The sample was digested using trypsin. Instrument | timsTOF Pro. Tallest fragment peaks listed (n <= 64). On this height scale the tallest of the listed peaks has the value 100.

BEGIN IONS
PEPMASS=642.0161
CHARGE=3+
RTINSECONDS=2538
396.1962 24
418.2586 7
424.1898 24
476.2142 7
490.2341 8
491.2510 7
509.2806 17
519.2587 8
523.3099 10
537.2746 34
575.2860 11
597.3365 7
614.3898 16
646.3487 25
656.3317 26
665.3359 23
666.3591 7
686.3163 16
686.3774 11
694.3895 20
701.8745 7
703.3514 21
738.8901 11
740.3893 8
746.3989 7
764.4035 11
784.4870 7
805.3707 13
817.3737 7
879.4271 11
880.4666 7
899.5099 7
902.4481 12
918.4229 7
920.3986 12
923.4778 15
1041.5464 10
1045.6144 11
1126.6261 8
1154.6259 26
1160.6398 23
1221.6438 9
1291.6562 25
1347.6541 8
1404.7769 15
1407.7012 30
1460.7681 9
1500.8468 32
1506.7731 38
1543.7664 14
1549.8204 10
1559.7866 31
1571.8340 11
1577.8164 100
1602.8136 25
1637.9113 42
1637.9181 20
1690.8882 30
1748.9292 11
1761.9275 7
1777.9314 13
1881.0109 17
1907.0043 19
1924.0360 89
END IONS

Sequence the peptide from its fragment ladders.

Precursor m/z = 642.0161, charge = 3+, neutral mass = 1923.026 Da.

y ladder, read from the C-terminal end, beginning with water plus a proton (19.018):
y ion 418.2586: +399.2408 = a stretch that the mass alone does not identify
y ion 614.3898: +196.1312 = possibly P + V
y ion 1045.6144: +431.2246 = a stretch that the mass alone does not identify
y ion 1160.6398: +115.0254 = D
y ion 1500.8468: +340.2070 = a stretch that the mass alone does not identify
y ion 1637.9113: +137.0645 = H
From the final y ion to the whole peptide (MH+): 286.12 = a stretch that the mass alone does not identify

From a start of one proton (1.007), the b ions read from the N-terminal end:
b ion 424.1898: +423.1825 = a stretch that the mass alone does not identify
b ion 537.2746: +113.0848 = L/I
b ion 665.3359: +128.0613 = Q
b ion 764.4035: +99.0676 = V
b ion 879.4271: +115.0236 = D
b ion 1407.7012: +528.2741 = a stretch that the mass alone does not identify
b ion 1506.7731: +99.0719 = V
b ion 1577.8164: +71.0433 = A
b ion 1690.8882: +113.0718 = L/I
b ion 1777.9314: +87.0432 = S
From the final b ion to the full peptide (MH+, water subtracted): 128.09 = K

The complement of y 614.3898 lies 97.05 from b 1407.7012: P

These steps get as far as [gap 286.12]HLQVD[gap 431.2246]PVALSK, leaving the gaps open. Leu and Ile weigh the same, so both are written L.

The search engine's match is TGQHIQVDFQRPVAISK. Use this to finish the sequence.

286.12: TGQ, 286.128 by calculation
431.2246: FQR, 431.228 by calculation
Peptide mass: 1923.033 Da (calculated).

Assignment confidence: secure, 99%
Ion assignments: 396.1962 a4+ | 418.2586 y4+ | 424.1898 b4+ | 509.2806 a5+ | 519.2587 b5-H2O+ | 523.3099 y9++ | 537.2746 b5+ | 614.3898 y6+ | 665.3359 b6+ | 694.3895 y12++ | 746.3989 b7-H2O+ | 764.4035 b7+ | 879.4271 b8+ | 880.4666 b16-H2O++ | 1045.6144 y9+ | 1160.6398 y10+ | 1407.7012 b12+ | 1500.8468 y13+ | 1506.7731 b13+ | 1549.8204 a14+ | 1559.7866 b14-H2O+ | 1577.8164 b14+ | 1637.9113 y14+ | 1690.8882 b15+ | 1748.9292 y15-NH3+ | 1777.9314 b16+ | 1924.0360 p+